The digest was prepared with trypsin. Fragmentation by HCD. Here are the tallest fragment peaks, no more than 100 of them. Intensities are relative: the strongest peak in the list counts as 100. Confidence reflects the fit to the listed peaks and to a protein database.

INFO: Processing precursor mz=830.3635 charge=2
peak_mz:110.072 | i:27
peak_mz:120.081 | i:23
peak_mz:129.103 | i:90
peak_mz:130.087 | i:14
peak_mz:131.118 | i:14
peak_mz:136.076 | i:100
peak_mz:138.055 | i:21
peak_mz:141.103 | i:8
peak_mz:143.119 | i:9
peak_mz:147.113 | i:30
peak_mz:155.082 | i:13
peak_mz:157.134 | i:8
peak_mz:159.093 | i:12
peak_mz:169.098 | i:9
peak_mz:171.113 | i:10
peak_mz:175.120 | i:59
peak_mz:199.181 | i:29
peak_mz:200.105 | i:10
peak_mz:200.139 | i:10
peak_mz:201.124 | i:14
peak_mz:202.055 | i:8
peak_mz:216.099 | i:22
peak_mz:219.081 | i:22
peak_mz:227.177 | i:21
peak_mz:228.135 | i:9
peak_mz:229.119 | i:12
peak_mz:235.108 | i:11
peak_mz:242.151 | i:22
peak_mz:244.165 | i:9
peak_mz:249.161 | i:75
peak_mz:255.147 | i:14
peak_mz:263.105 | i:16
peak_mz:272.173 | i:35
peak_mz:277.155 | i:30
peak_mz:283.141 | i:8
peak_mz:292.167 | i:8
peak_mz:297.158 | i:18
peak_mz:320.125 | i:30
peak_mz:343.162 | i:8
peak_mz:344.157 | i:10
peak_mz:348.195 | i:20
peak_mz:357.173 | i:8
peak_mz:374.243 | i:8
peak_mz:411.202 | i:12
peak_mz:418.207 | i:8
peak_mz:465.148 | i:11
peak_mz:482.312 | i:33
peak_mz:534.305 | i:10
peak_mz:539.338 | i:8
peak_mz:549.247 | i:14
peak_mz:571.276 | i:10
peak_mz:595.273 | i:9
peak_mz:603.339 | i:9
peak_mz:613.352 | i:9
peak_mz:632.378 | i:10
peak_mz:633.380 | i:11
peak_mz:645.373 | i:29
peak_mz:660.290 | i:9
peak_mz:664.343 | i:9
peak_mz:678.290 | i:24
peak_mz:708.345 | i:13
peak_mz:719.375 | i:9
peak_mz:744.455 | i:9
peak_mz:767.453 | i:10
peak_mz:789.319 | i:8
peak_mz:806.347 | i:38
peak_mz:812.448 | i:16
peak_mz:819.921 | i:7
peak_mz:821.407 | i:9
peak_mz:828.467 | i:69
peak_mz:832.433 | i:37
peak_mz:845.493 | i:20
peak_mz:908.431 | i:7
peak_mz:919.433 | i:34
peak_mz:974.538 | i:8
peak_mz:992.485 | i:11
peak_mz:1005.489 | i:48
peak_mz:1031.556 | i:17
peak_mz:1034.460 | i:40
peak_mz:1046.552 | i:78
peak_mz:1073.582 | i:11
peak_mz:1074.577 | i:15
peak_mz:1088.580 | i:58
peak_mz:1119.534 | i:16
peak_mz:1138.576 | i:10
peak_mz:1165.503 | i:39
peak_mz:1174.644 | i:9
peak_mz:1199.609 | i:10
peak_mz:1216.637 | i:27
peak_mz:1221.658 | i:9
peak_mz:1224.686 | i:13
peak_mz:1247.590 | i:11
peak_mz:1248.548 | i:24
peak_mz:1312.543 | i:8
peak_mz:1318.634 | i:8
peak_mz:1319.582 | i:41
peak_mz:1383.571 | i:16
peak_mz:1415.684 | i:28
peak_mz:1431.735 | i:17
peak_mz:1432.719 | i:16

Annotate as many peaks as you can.
175.12 = y1 +R, 418.21 = y3 +NE, 549.25 = y4 +M, 678.29 = y5 +E, 806.35 = y6 +Q, 919.43 = y7 +I, 1034.46 = y8 +D, 1165.50 = y9 +M, 1312.54 = y10 +M(+15.99), 1383.57 = y11 +A, 277.16 = b2 +YI, 348.20 = b3 +A, 789.32 = y6-17, 1319.58 = y11-64, 249.16 = a2, 465.15 = internal-AM(+15.99)MD, 136.08 = Imm-Y

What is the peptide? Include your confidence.
YIAM(+15.99)MDIQEMNER
How sure: fairly high
Apparently also in the isolation window: ILSQQGGETVYPLPR, charge 2, m/z 829.45; its peaks: 227.18 = b2, 272.17 = y2, 482.31 = y4, 645.37 = y5, 845.49 = y7, 974.54 = y8, 1031.56 = y9, 1088.58 = y10, 1216.64 = y11, 1431.74 = y13